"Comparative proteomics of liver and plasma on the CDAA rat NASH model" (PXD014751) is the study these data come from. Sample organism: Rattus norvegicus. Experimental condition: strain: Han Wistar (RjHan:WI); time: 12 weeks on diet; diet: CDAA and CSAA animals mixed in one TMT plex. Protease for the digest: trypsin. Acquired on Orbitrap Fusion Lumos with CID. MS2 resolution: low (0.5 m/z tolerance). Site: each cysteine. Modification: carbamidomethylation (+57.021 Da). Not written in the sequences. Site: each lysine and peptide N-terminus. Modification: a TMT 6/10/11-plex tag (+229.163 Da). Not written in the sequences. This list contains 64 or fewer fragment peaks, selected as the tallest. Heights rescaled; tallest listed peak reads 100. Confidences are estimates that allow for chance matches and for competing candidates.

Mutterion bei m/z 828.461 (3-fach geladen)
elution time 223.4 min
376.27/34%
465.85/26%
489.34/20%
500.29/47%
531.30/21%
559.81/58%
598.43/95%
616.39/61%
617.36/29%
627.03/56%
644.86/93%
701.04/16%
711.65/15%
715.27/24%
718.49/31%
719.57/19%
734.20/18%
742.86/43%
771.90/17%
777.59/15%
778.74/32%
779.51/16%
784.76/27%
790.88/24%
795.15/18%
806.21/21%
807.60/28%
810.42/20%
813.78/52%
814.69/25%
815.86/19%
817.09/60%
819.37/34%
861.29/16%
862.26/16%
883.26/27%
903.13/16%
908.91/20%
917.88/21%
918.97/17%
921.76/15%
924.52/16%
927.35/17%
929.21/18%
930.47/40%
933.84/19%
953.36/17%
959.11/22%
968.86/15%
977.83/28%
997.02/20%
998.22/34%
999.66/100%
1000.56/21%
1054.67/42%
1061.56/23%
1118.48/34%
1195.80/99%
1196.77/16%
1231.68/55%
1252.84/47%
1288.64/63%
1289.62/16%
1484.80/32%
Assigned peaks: 376.27 [y1] | 489.34 [y2] | 531.30 [b8++] | 598.43 [y10++] | 616.39 [b10++] | 627.03 [y11++] | 644.86 [b11++] | 718.49 [y5] | 742.86 [b13++] | 777.59 [y14++] | 930.47 [b7] | 998.22 [b19++] | 999.66 [y8] | 1000.56 [y8 M+1] | 1054.67 [b20++] | 1061.56 [b8] | 1118.48 [b9] | 1195.80 [y10] | 1196.77 [y10 M+1] | 1231.68 [b10] | 1252.84 [y11] | 1288.64 [b11] | 1289.62 [b11 M+1] | 1484.80 [b13]
Putative peptide: SGCDPAIMGIGPVPAITGALK
Confidence: 99%
Runners-up: none
Modified residues: only the fixed ones; Chemical formula: C104[13C]8H189N25[15N]2O31S2; Calculated monoisotopic mass: 2482.3693 Da; Share of listed intensity explained: 53%; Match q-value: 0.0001; Source protein: 3-ketoacyl-CoA thiolase, mitochondrial (Acaa2, P13437); Organism: Rattus norvegicus; Observed mass: 2482.361 Da; Specificity: one end was not made by the enzyme